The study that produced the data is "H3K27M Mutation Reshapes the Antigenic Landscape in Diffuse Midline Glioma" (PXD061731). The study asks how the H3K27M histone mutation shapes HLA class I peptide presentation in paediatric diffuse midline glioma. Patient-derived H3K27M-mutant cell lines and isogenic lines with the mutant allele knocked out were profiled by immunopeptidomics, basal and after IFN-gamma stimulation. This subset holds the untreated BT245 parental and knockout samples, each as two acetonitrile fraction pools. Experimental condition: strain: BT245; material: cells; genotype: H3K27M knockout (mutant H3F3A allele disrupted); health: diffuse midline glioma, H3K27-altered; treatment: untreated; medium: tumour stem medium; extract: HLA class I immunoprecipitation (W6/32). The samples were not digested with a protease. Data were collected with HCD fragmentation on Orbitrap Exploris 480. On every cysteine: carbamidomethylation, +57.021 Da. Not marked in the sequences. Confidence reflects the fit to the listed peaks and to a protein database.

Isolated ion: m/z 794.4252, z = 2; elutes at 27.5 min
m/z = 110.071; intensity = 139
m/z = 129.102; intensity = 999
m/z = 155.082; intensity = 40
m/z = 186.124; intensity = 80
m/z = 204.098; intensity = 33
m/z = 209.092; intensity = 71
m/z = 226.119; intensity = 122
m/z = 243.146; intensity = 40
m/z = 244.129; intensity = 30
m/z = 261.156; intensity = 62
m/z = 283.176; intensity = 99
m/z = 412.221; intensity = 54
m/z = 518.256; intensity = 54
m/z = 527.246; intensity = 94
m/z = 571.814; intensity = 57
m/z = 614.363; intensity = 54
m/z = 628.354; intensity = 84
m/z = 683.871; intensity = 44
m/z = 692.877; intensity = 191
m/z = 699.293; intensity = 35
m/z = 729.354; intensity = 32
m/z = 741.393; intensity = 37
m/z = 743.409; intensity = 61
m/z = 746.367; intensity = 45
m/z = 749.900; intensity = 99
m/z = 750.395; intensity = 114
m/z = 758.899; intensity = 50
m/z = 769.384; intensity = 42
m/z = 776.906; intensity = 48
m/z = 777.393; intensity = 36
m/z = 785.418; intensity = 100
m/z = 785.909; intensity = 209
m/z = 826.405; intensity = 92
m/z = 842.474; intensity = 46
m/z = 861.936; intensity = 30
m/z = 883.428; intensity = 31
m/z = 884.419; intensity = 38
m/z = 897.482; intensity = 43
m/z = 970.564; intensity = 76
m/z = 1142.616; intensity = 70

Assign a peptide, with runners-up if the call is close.
ESIRKEVKGDLENA
Conf.: 99%

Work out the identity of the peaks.
y2 204.10
b10^2 571.81
b5 614.36
b11^2 628.35
b12-18^2 683.87
b12^2 692.88
b6 743.41
y7 746.37
b13^2 749.90
b13^2 isotope 750.40
parent-18^2 785.42
parent-17^2 785.91
b7 842.47
b8 970.56
b10 1142.62

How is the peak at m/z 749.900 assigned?
m/z 749.900: b13^2, the first 13 residues (ESIRKEVKGDLEN), charge 2+.